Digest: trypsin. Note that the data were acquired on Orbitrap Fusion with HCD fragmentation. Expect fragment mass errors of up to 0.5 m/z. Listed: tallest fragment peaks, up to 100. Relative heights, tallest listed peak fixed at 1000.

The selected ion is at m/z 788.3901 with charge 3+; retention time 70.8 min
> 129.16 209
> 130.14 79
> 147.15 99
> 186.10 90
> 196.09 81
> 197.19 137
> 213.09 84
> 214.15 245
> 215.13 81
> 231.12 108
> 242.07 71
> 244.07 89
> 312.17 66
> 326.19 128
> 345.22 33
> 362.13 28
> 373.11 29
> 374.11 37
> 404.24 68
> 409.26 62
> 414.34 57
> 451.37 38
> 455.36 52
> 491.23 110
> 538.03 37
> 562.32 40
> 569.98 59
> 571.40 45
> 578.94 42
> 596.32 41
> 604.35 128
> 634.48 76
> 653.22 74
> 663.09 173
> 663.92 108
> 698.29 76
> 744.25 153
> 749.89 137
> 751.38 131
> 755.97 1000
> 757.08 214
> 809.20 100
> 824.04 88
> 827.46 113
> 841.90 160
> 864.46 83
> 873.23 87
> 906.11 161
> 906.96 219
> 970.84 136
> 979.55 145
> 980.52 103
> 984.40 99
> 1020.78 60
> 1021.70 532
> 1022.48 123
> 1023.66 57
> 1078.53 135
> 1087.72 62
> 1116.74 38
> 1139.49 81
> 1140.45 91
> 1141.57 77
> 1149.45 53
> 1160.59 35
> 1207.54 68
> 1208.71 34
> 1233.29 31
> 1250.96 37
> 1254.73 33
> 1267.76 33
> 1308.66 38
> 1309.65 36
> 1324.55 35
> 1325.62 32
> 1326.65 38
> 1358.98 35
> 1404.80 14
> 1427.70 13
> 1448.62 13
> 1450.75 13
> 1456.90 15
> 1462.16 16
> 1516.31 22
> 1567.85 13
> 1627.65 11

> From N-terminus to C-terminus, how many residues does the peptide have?
21 residues in total.

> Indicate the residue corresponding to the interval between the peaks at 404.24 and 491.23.
Between the peaks lies a gap of 86.99, matching serine (S), for which the residue mass is 87.03.

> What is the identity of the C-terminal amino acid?
Arginine, symbol R.

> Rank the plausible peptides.
KAPEGESQPMTEVDLFISTQR (confidence 0.99)

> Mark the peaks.
b19-H2O²⁺ = 1021.70, y8 = 979.55, y9 = 1078.53, y6 = 751.38, y5 = 604.35, b8 = 827.46, y4 = 491.23, y14-H2O²⁺ = 824.04, y7 = 864.46, b11-NH3 = 1139.49, b5²⁺ = 242.07, y10 = 1207.54, y3 = 404.24, b4-NH3 = 409.26, b8²⁺ = 414.34, b11²⁺ = 578.94, y11 = 1308.66, y11 isotope = 1309.65, y10 isotope = 1208.71